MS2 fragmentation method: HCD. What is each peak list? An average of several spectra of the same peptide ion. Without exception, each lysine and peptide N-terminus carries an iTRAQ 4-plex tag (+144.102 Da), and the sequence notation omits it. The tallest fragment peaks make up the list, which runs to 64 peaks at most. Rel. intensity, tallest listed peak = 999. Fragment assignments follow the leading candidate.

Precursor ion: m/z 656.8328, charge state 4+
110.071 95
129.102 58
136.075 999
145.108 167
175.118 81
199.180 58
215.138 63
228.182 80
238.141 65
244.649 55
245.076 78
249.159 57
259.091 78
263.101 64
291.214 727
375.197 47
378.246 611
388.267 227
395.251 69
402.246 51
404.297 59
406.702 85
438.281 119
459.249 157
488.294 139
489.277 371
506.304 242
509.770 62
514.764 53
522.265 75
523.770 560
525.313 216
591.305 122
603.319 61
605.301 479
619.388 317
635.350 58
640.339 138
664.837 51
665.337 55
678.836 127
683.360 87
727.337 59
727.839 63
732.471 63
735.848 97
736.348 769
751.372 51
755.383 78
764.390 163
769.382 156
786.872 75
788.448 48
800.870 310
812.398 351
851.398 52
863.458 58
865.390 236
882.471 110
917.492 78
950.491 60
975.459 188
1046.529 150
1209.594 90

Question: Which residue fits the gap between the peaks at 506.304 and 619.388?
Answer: The gap amounts to 113.084; the matching residue is leucine or isoleucine (L/I) at residue mass 113.084.

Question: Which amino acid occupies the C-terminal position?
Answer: K (lysine).

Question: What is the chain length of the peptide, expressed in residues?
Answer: The peptide has 17 residues.

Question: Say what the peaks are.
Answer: {"291.21": "y1", "378.25": "y2", "506.30": "y3", "619.39": "y4", "732.47": "y5", "788.45": "b4", "917.49": "b5", "459.25": "b5++", "1046.53": "b6", "523.77": "b6++", "1209.59": "b7", "605.30": "b7++", "678.84": "b8++", "736.35": "b9++", "800.87": "b10++", "865.39": "b11++", "488.29": "y3-H2O", "489.28": "y3-NH3", "244.65": "y3-H2O++", "514.76": "b6-H2O++", "727.34": "b9-H2O++", "727.84": "b9-NH3++", "245.08": "DE internal", "259.09": "EE internal", "263.10": "FD internal", "136.08": "imm(Y)", "145.11": "tag ion"}

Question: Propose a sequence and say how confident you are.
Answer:
1. EKQNEEYFDEEYIIQSK	secure

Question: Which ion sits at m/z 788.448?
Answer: Ion b4 is the peak at m/z 788.448: the first 4 residues (EKQN), charge 1+.